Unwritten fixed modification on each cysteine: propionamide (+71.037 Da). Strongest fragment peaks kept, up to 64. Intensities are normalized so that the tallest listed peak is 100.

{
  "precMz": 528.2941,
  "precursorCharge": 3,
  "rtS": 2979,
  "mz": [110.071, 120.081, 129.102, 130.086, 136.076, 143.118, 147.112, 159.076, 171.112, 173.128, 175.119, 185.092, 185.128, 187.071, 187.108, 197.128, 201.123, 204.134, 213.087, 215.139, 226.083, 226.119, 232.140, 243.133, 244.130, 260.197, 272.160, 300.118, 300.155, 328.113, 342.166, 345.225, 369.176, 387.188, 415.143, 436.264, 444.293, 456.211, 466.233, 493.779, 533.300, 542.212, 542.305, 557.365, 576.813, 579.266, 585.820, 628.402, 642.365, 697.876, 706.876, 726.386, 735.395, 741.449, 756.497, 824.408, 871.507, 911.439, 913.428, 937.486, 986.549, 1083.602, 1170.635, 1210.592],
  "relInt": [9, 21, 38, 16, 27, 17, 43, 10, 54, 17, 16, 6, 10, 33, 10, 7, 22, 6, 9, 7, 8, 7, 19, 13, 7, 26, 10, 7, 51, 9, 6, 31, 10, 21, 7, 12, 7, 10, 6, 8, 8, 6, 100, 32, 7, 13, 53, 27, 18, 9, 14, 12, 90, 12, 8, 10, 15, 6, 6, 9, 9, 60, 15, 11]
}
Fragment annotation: 129.102 y1-H2O; 130.086 y1-NH3; 143.118 a2; 147.112 y1; 159.076 int(GE-CO); 171.112 b2; 173.128 int(LS-CO); 185.092 int(SP); 187.071 int(GE); 201.123 int(LS); 213.087 int(PD); 215.139 int(EL-CO); 243.133 int(EL); 244.130 int(DK); 260.197 y2; 272.160 a3; 300.118 int(SPD); 300.155 b3; 328.113 int(PDD); 387.188 int(GELS); 415.143 int(SPDD); 436.264 y8++; 456.211 int(PDDK); 493.779 y9++; 533.300 y10-H2O++; 542.305 y10++; 557.365 y5; 576.813 y11-H2O++; 585.820 y11++; 628.402 y6; 642.365 y12++; 697.876 y13-H2O++; 726.386 y14-H2O++; 735.395 y14++; 756.497 y7; 986.549 y9; 1083.602 y10; 1170.635 y11; 1210.592 b12
Call: IGELSPDDKAPSILK
Posterior probability: 0.99
Modifications: none
Formula: C70H119N17O24
Monoisotopic mass: 1581.8614 Da
Mass error: -0.6 ppm
Share of listed intensity explained: 76%
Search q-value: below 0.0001
Protein match: Sulfite oxidase, mitochondrial (SUOX, Q3MHX0)
Position in protein: 159-173
Organism: Bos taurus
Observed mass: 1581.860 Da

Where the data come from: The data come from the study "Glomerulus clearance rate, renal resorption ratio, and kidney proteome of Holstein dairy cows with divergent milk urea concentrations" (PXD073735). Sample: Bos taurus. Sample details: strain: German Holstein; material: kidney cortex and medulla; medium: total mixed ration, 15% crude protein. Enzyme: trypsin. Instrument of acquisition: Q Exactive HF.